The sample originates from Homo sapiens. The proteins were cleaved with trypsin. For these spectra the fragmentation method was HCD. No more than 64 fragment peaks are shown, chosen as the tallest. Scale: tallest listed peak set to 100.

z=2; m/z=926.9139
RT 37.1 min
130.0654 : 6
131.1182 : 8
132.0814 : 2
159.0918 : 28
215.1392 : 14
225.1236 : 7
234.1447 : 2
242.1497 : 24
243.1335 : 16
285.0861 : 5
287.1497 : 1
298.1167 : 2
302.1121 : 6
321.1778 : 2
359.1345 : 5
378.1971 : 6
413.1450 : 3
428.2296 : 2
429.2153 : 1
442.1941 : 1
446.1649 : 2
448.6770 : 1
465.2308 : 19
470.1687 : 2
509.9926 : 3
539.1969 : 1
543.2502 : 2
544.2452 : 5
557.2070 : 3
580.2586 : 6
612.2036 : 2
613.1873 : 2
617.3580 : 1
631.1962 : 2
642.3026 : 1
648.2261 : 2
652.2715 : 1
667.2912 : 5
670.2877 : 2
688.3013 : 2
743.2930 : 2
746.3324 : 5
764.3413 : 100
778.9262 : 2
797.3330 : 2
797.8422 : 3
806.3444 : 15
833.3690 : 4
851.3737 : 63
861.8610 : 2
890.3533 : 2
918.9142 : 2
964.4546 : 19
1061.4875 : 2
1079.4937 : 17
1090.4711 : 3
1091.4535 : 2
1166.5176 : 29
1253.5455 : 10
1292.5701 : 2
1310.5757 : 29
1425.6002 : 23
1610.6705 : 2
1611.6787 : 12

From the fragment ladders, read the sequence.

The precursor sits at m/z 926.9139 with charge 2+, so the neutral mass is 1851.813 Da.

Reading the y ions from the C-terminus, with water plus a proton (19.018) as the start:
y2 234.1447: +215.1269 = maybe K + S; order not shown
y3 321.1778: +87.0331 = S
y4 378.1971: +57.0193 = G
y5 465.2308: +87.0337 = S
y6 580.2586: +115.0278 = D
y7 667.2912: +87.0326 = S
y8 764.3413: +97.0501 = P
y9 851.3737: +87.0324 = S
y10 964.4546: +113.0809 = L/I
y11 1079.4937: +115.0391 = D
y12 1166.5176: +87.0239 = S
y13 1253.5455: +87.0279 = S
y14 1310.5757: +57.0302 = G
y15 1425.6002: +115.0245 = D
y16 1611.6787: +186.0785 = W
Last y -> MH+ (whole peptide): 241.14 = maybe L/I + Q; order not shown

b ions in order from the N-terminus, measured from a proton (1.007):
b2 242.1497: +241.1424 = maybe L/I + Q; order not shown
b3 428.2296: +186.0799 = W
b4 543.2502: +115.0206 = D

Reading, N- to C-terminus: <241.1424>WDGSSDLSPSDSGS<215.1269> (unresolved stretches are given as masses). I and L are not distinguished.

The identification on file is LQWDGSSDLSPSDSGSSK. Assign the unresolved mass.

241.1424: LQ, 241.143 by calculation
215.1269: SK, 215.127 by calculation
Its calculated mass is 1851.812 Da, and the precursor gives 1851.813.

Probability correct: 99%
Assignments:
imm W	159.0918
b2-17	225.1236
y2	234.1447
b2	242.1497
int WD	302.1121
y3	321.1778
int WDG	359.1345
y4	378.1971
b3	428.2296
int WDGS	446.1649
y5	465.2308
b4	543.2502
y6	580.2586
y7	667.2912
b6-17	670.2877
y8-18	746.3324
y8	764.3413
y16-18^2+	797.3330
y16^2+	806.3444
y9-18	833.3690
y9	851.3737
y17-17^2+	861.8610
y10	964.4546
y11-18	1061.4875
y11	1079.4937
y12	1166.5176
y13	1253.5455
y14-18	1292.5701
y14	1310.5757
y15	1425.6002
y16	1611.6787